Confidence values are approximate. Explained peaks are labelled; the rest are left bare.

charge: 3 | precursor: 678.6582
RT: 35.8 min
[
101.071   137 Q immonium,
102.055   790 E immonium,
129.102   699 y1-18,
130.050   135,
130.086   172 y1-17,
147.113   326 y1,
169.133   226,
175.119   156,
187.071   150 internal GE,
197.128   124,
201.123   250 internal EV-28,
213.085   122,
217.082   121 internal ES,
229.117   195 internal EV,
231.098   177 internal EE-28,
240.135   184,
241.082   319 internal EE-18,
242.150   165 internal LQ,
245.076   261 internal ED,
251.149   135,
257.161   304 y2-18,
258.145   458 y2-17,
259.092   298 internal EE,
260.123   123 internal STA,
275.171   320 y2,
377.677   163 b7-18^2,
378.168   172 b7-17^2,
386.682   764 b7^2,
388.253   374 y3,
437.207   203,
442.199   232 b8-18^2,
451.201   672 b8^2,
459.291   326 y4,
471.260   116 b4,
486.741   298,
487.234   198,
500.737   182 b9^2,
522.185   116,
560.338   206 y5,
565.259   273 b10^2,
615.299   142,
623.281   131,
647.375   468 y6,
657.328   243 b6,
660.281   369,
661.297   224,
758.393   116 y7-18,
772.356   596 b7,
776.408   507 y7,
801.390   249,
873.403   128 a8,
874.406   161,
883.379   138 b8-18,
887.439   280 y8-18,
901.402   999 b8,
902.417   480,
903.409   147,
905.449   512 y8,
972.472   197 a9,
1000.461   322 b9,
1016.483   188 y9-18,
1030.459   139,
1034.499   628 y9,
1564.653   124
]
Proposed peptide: KRGEGEDEVEEESTALQK (confident, 99%)
Formula: C82H136N24O36 | Monoisotopic mass: 2032.9549 Da | Mass error: -1.0 ppm | Share of listed intensity explained: 78% | Bond coverage: 13 of 17 | Protein match: Remodeling and spacing factor 1 (RSF1, Q96T23)

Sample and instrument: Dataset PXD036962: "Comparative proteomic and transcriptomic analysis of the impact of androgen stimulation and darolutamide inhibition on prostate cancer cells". The sample was taken from Homo sapiens. Sample details: strain: VCaP; material: prostate cancer cell line. Peptides were produced with trypsin as the protease. Setup: Q Exactive Plus, HCD.